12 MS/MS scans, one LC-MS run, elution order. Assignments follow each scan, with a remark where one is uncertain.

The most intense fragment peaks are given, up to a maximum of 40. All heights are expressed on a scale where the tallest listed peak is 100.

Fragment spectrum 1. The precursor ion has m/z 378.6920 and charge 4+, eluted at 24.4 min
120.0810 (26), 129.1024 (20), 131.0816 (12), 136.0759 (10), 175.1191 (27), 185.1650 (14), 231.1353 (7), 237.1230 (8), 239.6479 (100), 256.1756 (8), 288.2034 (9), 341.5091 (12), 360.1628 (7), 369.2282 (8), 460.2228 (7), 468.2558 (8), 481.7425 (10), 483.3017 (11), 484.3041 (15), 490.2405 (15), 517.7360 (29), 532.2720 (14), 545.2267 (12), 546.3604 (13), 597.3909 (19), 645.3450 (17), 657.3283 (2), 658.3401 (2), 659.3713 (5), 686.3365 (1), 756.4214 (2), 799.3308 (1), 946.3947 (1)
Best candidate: AFRDGRSEDFRR
Estimated probability: 70%
Competing matches: none close
Marked peaks:
Imm-F: 120.08
y1: 175.12
y3-17^2: 231.14
y3^2: 239.65
y8^3: 341.51
b8^2: 460.22
b4: 490.24
b9^2: 517.74
b6-17: 686.34

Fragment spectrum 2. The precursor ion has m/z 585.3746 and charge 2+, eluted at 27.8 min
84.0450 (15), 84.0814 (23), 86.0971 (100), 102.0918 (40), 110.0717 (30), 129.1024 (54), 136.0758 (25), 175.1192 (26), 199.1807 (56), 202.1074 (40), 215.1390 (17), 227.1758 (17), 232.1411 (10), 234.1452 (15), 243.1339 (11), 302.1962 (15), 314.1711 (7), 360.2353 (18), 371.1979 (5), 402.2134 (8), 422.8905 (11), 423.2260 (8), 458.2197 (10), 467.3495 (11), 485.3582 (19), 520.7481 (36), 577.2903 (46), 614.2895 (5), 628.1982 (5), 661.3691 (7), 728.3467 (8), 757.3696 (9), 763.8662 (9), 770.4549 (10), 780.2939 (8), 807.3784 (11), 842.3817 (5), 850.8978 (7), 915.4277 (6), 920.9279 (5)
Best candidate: none found

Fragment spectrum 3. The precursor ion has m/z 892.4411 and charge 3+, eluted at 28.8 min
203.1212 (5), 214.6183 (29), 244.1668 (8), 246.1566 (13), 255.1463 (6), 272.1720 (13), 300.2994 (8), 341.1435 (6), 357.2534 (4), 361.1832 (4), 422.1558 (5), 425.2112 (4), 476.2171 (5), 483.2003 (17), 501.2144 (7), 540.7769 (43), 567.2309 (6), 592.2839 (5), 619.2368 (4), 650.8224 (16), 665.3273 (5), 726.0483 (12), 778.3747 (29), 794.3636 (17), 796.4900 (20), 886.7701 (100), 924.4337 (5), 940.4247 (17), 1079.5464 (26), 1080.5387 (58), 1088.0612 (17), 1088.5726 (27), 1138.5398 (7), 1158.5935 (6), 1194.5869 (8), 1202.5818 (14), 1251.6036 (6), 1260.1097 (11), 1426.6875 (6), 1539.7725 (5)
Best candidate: GMGPGTPAGYGR(me)GREEYEGPNKKPR
Estimated probability: 45%
Competing matches: GMGPGTPAGYGRGR(me)EEYEGPNKKPR (45%)
These differ only in where the modification sits.
Protein: Splicing factor, proline- and glutamine-rich (Sfpq, Q8VIJ6)
Residues: 674-698
Marked peaks for the leading candidate:
y2-17: 255.15
y2: 272.17
EEY internal: 422.16
b6-18: 483.20
b6: 501.21
b14^2: 665.33
b16^2: 794.36
y7: 796.49
parent-17^3: 886.77
b18^2: 940.42
y19-17^2: 1079.55
y19^2: 1088.06
y9: 1088.57
b22^2: 1138.54
y21-17^2: 1158.59
b23^2: 1202.58

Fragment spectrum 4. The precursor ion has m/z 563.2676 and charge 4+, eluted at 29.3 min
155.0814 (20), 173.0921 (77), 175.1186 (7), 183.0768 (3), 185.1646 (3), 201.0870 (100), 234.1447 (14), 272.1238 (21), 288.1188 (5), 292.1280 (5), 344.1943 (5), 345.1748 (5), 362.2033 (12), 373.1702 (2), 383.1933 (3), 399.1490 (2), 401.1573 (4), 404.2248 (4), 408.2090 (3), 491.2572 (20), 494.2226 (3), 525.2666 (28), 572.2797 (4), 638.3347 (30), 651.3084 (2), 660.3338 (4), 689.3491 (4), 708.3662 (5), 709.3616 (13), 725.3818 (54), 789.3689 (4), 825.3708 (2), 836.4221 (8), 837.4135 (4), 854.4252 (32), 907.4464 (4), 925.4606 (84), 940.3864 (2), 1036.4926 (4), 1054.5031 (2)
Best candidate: no confident match
Some peaks fit a peptide that may have been co-isolated: AEAESLYQSK (2+), giving b2 201.09, y2 234.14, b3 272.12, y3 362.20, y4 525.27, y6 725.38, y7 854.43, y8 925.46, y9 1054.50

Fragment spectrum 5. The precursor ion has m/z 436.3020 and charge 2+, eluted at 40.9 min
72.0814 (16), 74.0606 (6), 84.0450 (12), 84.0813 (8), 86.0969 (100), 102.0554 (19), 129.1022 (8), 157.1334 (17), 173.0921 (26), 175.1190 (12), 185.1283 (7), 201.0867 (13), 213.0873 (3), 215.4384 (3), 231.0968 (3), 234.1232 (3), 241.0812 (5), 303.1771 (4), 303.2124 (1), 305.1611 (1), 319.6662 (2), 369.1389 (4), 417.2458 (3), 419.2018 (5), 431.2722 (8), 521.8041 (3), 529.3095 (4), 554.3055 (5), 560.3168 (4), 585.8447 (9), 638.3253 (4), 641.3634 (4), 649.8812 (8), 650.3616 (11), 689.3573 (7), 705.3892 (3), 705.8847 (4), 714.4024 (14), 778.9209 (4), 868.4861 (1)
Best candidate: unidentified

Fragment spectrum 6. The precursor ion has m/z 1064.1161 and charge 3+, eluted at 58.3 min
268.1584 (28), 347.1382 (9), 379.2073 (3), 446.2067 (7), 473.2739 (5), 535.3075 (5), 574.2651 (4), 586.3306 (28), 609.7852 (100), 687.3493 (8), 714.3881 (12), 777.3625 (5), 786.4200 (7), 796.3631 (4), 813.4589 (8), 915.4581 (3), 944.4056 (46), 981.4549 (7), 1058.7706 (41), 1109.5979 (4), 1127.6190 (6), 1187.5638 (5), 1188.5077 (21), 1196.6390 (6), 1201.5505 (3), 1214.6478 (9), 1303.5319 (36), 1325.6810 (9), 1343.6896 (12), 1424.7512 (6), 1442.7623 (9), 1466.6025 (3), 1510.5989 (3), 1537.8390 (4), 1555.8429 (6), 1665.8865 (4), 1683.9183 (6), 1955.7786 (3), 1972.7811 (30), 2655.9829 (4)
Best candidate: R(me)GAYGGGYGGYDDYGGYNDGYGFGSDRFGR
Estimated probability: 90%
Competing matches: none close
Bond coverage: 8 of 29
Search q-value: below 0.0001
Protein: Heterogeneous nuclear ribonucleoprotein H2 (Hnrnph2, P70333)
Residues: 233-262
Marked peaks:
y4^2: 268.16
y3: 379.21
y4: 535.31
y11^2: 609.79
y7-17: 777.36
b8: 796.36
y17^2: 944.41
y9-17: 981.45
b12: 1188.51
y11-17: 1201.55
b13: 1303.53
b14: 1466.60
y29^2: 1510.60
b19: 1972.78
b26: 2655.98

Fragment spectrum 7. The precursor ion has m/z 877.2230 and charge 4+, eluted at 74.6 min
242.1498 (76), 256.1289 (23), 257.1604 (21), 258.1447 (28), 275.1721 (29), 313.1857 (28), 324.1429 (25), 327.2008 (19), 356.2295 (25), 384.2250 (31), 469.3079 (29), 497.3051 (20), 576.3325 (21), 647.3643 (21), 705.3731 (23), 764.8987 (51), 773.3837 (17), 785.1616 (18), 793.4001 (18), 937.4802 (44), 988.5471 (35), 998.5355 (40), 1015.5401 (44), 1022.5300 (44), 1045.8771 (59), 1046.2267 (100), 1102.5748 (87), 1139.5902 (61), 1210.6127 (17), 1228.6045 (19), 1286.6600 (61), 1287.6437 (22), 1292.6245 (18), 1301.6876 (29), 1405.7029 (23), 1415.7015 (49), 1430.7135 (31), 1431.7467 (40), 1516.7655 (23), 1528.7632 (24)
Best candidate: not identified

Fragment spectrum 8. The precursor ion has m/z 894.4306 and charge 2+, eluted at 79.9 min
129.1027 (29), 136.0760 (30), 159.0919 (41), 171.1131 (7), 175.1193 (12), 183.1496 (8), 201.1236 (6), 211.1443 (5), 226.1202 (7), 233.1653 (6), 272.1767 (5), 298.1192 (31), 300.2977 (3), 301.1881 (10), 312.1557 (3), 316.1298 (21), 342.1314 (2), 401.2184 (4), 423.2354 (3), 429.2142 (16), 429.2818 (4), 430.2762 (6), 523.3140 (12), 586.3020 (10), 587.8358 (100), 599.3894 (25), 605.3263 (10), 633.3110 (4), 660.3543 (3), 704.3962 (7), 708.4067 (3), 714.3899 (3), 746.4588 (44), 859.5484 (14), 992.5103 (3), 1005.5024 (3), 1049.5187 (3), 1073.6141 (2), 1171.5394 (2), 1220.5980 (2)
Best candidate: none found

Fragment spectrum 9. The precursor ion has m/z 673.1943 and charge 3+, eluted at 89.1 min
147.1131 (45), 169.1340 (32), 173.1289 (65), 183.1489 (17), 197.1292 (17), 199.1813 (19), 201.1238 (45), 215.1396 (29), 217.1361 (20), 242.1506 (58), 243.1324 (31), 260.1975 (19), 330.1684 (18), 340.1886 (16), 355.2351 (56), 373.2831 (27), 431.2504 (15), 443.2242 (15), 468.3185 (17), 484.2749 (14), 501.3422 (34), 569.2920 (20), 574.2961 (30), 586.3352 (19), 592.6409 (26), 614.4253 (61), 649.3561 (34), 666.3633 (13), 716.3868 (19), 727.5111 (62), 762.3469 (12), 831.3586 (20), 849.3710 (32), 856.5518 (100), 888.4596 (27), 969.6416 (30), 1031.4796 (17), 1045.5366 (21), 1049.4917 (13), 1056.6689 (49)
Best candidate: none found

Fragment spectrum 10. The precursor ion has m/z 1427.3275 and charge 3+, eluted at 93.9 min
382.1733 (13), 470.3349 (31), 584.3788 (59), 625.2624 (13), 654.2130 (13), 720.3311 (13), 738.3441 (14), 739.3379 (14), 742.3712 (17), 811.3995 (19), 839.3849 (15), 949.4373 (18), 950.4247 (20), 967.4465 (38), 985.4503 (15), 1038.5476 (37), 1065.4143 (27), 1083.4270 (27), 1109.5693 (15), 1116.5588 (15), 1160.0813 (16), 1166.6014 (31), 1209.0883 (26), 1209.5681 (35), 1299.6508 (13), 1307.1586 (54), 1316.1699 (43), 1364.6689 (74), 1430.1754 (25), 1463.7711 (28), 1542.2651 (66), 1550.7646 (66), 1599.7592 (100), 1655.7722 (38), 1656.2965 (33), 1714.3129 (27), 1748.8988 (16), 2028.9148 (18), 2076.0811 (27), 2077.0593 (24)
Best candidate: unidentified

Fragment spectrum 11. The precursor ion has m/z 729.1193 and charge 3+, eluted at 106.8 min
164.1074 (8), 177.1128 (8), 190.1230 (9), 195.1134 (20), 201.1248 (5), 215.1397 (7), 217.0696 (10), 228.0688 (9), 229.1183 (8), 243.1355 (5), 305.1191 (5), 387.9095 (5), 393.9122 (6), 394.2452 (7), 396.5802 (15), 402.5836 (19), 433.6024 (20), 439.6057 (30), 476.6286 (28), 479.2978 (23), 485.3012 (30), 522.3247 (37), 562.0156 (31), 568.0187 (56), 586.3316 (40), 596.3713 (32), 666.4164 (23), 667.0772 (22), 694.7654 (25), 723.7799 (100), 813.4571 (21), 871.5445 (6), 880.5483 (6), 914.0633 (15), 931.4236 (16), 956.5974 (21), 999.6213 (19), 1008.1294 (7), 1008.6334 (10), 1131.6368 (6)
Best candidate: not identified

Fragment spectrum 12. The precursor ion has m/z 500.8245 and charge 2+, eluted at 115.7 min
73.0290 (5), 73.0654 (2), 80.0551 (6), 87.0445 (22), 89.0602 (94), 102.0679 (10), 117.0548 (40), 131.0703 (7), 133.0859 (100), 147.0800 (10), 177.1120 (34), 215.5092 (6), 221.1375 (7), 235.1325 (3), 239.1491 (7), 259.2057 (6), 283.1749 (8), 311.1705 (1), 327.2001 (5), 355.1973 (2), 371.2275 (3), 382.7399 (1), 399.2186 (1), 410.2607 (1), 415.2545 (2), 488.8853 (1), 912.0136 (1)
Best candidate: unknown

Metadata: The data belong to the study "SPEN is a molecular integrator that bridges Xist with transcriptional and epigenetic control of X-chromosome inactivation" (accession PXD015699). Species of origin: Mus musculus. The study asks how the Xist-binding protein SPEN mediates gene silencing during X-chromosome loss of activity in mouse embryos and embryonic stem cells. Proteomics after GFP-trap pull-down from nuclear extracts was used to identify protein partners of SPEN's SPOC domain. Sample details: material: nuclear extract; extract: GFP-trap immunoprecipitate. enzyme=trypsin. MS instrument: Q Exactive HF-X | fragmentation: HCD.